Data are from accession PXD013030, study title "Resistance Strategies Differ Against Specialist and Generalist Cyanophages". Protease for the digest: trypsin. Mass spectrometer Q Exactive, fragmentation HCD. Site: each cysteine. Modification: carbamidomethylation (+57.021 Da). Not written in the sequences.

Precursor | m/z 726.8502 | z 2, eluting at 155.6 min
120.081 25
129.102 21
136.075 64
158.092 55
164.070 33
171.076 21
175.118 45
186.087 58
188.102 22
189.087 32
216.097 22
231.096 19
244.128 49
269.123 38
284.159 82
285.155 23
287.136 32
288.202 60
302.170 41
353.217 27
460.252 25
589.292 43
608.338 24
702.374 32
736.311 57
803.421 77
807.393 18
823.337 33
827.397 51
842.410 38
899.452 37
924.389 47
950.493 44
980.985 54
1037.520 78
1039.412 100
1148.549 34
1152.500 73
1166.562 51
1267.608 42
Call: NATESFTIEGDLR
Estimated probability: 0.99
Chemical formula: C61H97N17O24; Theoretical neutral mass: 1451.6892 Da; Precursor error: -2.3 ppm; Intensity explained: 44%; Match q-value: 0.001
Assigned peaks: 120.081: imm. F, 158.092: a2, 175.118: y1, 186.087: b2, 231.096: internal-TE, 269.123: b3-18, 287.136: b3, 288.202: y2, 460.252: y4, 589.292: y5, 702.374: y6, 803.421: y7, 950.493: y8, 1037.520: y9, 1148.549: y10-18, 1166.562: y10, 1267.608: y11